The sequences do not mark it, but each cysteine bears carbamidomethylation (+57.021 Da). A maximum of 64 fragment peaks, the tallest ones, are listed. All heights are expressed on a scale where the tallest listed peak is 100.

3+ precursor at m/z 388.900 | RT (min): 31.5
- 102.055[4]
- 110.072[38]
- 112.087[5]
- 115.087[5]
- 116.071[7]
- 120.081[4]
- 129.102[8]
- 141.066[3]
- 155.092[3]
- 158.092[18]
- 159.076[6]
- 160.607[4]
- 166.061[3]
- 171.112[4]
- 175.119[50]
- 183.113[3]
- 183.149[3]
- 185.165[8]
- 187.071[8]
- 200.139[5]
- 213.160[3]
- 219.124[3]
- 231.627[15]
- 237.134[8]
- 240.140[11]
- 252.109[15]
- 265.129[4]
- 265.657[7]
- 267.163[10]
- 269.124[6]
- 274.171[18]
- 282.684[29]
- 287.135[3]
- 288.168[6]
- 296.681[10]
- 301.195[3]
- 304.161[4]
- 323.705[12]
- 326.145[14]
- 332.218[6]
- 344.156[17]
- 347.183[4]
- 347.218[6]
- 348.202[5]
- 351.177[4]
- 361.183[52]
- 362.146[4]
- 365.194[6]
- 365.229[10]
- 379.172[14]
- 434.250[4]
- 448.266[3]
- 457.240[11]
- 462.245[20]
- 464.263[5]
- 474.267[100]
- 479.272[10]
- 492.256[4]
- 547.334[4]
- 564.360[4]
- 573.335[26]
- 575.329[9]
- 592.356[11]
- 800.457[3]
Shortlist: {"KVHNLVIGER": "99%"}
Mods: none | Bond coverage: 7 of 9 | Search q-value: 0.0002 | From protein: Cell shape-determining protein MreB (mreB, Q31RI7) | Species: Synechococcus elongatus
What each peak is: imm E = 102.06; imm H = 110.07; imm R-NH3 = 112.09; y1-NH3 = 158.09; internal GE-CO = 159.08; internal IG = 171.11; y1 = 175.12; internal LV-CO = 185.17; internal GE = 187.07; internal LV = 213.16; b4-NH3++ = 231.63; internal VH = 237.13; b4++ = 240.14; internal HN = 252.11; y2-NH3 = 287.14; b5-NH3++ = 288.17; b5++ = 296.68; y2 = 304.16; y3-NH3 = 344.16; b3-H2O = 347.22; b3-NH3 = 348.20; internal VHN = 351.18; y3 = 361.18; internal HNL = 365.19; b3 = 365.23; y4-NH3 = 457.24; b4-NH3 = 462.25; internal VHNL = 464.26; y4 = 474.27; b4 = 479.27; a5 = 564.36; y5 = 573.34; b5-NH3 = 575.33; b5 = 592.36; y7 = 800.46

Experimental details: The sample was taken from Synechococcus elongatus PCC 7942 = FACHB-805. The sample: strain: PCC 7942; material: isolated thylakoid membranes; genotype: wild type; medium: BG11; treatment: growth light (40 µmol photons m-2 s-1); time: 14 days. Peptides were produced with trypsin as the protease. Mass spectrometer used: Q Exactive.